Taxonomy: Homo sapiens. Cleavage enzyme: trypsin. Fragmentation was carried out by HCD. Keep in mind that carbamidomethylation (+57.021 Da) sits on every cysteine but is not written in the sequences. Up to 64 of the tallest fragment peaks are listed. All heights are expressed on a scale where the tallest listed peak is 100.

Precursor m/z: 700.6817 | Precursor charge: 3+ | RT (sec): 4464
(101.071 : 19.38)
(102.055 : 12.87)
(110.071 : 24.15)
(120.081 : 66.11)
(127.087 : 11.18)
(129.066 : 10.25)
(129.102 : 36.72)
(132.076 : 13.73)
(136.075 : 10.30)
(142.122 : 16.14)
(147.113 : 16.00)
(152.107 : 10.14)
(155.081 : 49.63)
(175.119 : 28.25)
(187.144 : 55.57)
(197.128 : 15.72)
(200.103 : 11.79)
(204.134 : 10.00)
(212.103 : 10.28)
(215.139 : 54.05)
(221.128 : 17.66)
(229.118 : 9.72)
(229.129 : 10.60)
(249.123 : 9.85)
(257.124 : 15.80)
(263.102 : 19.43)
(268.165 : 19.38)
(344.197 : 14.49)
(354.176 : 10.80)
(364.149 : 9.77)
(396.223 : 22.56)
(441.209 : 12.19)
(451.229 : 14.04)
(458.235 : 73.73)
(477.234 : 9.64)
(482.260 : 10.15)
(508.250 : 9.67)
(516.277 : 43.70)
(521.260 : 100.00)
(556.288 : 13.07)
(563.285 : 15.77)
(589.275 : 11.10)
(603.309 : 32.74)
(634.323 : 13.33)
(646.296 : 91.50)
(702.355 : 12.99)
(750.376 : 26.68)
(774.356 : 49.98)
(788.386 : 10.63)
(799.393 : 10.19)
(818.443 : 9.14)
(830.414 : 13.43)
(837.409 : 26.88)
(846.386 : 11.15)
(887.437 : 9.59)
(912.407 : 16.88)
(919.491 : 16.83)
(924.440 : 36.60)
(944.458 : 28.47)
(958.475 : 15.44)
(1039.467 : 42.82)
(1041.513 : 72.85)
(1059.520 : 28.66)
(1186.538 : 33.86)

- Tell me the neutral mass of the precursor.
  2099.023 Da, where the mass equals 3 times (m/z − 1.00728).

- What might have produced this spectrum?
  GAAGPPGPPGAAGTPGLQGMPGER
Assignment confidence: confident

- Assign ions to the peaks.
  y1: 175.119
y4: 458.235
y5: 589.275
y6: 646.296
y7: 774.356
y8: 887.437
y9: 944.458
y10: 1041.513
y10(2+): 521.260
b2: 129.066
b3: 200.103
b4: 257.124
b5: 354.176
b6: 451.229
b7: 508.250
b9: 702.355
b11: 830.414
b13: 958.475
b14: 1059.520
y4-17: 441.209
y17-17(2+): 788.386
a2: 101.071
a4: 229.129
int(GP-28): 127.087
int(GP): 155.081
int(PGL): 268.165
int(PGLQ): 396.223
imm E: 102.055

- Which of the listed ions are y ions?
  y1, y4, y5, y6, y7, y8, y9 and y10.

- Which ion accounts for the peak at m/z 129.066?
  At m/z 129.066: b2, corresponding to the first 2 residues (GA), charge 1+.

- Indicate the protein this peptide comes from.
  Collagen alpha-1(III) chain (COL3A1, P02461), residues 708 to 731.

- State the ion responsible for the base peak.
  The ion observed at m/z 521.260 is y10(2+). It represents the last 10 residues (PGLQGMPGER), charge 2+.